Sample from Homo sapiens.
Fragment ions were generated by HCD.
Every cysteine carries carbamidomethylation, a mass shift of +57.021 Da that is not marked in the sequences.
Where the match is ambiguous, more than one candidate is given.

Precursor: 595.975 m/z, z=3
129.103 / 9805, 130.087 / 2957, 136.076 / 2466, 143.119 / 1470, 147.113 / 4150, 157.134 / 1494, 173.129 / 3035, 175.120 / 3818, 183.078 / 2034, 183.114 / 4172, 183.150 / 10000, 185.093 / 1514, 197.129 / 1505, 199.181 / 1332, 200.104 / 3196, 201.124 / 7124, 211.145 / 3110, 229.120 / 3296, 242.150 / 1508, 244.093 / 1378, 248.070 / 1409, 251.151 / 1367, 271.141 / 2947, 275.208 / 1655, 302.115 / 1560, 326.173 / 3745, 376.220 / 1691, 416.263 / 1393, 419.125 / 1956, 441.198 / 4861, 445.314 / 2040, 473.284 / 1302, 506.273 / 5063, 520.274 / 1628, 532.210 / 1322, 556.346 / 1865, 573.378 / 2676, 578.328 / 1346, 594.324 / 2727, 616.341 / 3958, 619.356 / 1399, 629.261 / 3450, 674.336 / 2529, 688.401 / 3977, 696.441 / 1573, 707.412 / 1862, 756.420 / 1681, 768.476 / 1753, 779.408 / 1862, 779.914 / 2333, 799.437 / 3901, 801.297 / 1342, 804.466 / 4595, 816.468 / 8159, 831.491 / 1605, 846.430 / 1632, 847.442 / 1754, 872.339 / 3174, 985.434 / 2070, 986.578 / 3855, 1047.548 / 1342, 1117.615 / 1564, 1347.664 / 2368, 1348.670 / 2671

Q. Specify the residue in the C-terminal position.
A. Lysine, symbol K.

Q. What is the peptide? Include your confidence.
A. LDPIDDMGIQDQGLKK
Match confidence: very high, 99%

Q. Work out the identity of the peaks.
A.
129.103 y1-H2O
816.468 y7
201.124 a2
441.198 DPID internal
147.113 y1
688.401 y6
799.437 y7-NH3
986.578 y9
326.173 b3
629.261 PIDDMG internal
229.120 b2
130.087 y1-NH3
573.378 y5
1348.670 y12 isotope
674.336 y12(2+)
1347.664 y12
779.914 y14(2+) isotope
445.314 y4
419.125 DDMG internal
556.346 y5-NH3
779.408 y14(2+)
275.208 y2
1117.615 y10
Apparently also in the isolation window: SCMVGHEALPLAFTQK/3 at m/z 596.97, with b2 248.070, y3 376.220, y5 594.324, y6 707.412, y7 804.466, b8 872.339, b9 985.434